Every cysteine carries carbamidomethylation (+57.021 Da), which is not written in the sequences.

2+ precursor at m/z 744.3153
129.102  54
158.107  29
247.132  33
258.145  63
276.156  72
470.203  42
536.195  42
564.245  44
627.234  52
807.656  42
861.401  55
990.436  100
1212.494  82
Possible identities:
* GSESHELNEGGDEK (90%)
Mods: none
Cleavages seen: 4 of 13
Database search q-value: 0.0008
Protein match: F-actin-uncapping protein LRRC16A (CARMIL1, Q5VZK9)
Protein positions: 1046-1059
Peak annotations: 990.436 y9; 1212.494 b12; 276.156 y2; 258.145 y2-18; 861.401 y8; 129.102 y1-18; 627.234 b6; 564.245 y10^2+

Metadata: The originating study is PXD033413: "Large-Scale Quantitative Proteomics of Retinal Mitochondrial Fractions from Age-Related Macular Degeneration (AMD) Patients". Species: Homo sapiens. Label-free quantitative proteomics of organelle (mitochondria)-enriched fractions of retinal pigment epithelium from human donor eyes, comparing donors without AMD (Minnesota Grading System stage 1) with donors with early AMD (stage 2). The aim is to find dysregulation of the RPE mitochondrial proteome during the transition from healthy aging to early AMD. Recorded for this sample: material: retinal pigment epithelium, organelle-enriched fraction; clinical group: no AMD (Minnesota Grading System stage 1). Digestion protease: trypsin. Mass spectrometer used: Orbitrap Fusion Lumos.